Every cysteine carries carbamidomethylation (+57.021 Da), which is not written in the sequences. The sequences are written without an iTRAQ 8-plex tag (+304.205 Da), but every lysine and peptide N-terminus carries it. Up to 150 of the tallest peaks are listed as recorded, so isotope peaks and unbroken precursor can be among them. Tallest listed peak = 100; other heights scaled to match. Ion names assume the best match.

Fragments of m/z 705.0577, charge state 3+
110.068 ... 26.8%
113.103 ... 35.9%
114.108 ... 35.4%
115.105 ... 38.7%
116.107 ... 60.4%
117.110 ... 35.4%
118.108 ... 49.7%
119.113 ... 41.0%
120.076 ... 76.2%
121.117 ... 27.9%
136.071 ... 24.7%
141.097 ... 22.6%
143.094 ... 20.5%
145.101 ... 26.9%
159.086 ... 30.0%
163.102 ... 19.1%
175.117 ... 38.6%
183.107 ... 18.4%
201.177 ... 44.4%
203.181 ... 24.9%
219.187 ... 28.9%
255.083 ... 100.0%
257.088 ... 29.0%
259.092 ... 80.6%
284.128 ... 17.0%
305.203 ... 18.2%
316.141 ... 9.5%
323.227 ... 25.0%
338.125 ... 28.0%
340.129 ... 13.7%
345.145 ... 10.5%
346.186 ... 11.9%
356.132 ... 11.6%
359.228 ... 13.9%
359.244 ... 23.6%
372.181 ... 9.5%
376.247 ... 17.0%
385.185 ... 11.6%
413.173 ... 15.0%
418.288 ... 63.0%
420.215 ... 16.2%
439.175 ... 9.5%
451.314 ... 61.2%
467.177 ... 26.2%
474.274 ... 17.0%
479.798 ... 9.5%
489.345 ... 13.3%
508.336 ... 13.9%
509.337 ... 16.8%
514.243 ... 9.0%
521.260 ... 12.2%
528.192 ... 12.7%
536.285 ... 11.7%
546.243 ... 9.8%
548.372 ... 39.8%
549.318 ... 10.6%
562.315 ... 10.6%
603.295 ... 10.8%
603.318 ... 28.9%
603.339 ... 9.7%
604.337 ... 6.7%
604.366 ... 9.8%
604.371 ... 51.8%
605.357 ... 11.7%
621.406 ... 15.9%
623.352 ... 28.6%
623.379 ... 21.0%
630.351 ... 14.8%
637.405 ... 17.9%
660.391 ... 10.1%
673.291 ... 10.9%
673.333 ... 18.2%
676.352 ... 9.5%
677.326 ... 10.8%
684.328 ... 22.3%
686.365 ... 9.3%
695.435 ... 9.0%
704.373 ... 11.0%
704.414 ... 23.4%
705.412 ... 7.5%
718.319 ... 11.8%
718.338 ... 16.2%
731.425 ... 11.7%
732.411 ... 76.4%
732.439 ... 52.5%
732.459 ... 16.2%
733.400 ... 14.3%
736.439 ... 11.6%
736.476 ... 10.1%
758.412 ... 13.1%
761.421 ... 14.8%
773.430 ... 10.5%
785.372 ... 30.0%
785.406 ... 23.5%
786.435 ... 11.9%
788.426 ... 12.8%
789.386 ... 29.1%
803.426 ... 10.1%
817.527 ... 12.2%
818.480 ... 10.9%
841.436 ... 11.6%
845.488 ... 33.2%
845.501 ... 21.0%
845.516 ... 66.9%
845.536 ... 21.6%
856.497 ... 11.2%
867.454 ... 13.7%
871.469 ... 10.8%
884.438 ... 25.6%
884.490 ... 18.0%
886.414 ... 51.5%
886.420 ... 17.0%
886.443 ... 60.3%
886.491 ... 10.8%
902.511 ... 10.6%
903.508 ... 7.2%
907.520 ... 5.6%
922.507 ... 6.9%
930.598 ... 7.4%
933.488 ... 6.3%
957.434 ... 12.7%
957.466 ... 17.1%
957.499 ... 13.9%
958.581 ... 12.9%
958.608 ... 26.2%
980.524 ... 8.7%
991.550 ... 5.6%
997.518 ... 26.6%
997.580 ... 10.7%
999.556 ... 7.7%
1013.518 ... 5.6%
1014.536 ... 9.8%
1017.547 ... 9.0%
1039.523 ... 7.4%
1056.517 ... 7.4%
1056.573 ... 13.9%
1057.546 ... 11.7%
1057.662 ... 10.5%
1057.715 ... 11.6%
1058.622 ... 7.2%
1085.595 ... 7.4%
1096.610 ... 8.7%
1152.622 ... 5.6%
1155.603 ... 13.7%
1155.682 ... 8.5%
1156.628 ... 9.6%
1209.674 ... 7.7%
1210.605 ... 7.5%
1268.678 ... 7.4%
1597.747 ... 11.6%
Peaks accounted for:
175.12,y1
359.24,y3
474.27,y4
603.32,y5
718.34,y6
789.39,y7
886.42,y8
957.47,y9
1056.52,y10
1155.60,y11
1268.68,y12
604.37,b3
732.41,b4
845.50,b5
958.58,b6
1057.66,b7
1039.52,y10-NH3
930.60,a6
113.10,reporter
114.11,reporter
115.11,reporter
116.11,reporter
117.11,reporter
118.11,reporter
119.11,reporter
121.12,reporter
Leading candidate: LADQILVVAPADEDALR
Probability correct: 99%
Formula: C86[13C]7H157N24[15N]O30
Theoretical neutral mass: 2112.1733 Da
Error: -10.4 ppm
Cleavages seen: 13 of 16
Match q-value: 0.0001
Precursor neutral mass: 2112.151 Da
Residues whose order the peaks leave open: L1-D3, A15-L16

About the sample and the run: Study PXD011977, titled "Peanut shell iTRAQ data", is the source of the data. Sample species: Arachis hypogaea. Conditions of this sample: run type: fraction series; material: shell; extract: high-pH reversed-phase peptide fraction; itraq channels: mixed treatment conditions. Protein cleavage by trypsin. Instrument = TripleTOF 5600.